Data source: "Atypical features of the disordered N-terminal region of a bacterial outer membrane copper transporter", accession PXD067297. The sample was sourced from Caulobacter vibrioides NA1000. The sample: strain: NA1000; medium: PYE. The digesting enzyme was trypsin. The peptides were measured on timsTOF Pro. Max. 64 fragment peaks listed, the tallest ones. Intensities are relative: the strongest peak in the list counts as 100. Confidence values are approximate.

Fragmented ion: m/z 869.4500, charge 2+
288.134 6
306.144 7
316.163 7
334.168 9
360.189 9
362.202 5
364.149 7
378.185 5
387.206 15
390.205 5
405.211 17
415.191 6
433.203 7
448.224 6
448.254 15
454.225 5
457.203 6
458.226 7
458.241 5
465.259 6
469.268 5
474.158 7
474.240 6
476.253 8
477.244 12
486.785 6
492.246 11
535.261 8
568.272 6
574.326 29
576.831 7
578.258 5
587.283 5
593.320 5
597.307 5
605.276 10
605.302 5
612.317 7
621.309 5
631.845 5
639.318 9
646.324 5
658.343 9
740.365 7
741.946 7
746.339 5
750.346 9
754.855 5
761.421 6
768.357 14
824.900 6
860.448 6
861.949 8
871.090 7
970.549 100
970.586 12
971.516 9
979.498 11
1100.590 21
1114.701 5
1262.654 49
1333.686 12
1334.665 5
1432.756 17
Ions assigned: 390.21 (y4), 574.33 (y6), 970.55 (y9), 1262.65 (y11), 1333.69 (y12), 1432.76 (y13), 306.14 (b3), 405.21 (b4), 476.25 (b5), 639.32 (b6), 768.36 (b7), 316.16 (y3-NH3), 658.34 (y12-H2O²⁺), 288.13 (b3-H2O), 387.21 (b4-H2O), 458.24 (b5-H2O), 621.31 (b6-H2O), 750.35 (b7-H2O), 448.25 (a5), 740.37 (a7), 860.45 (precursor-H2O²⁺), 364.15 (internal-AYE)
Leading candidate: AFSVAYEPLWAIGTGR (90%)
Formula: C82H120N20O22 | Bonds covered: 7 of 15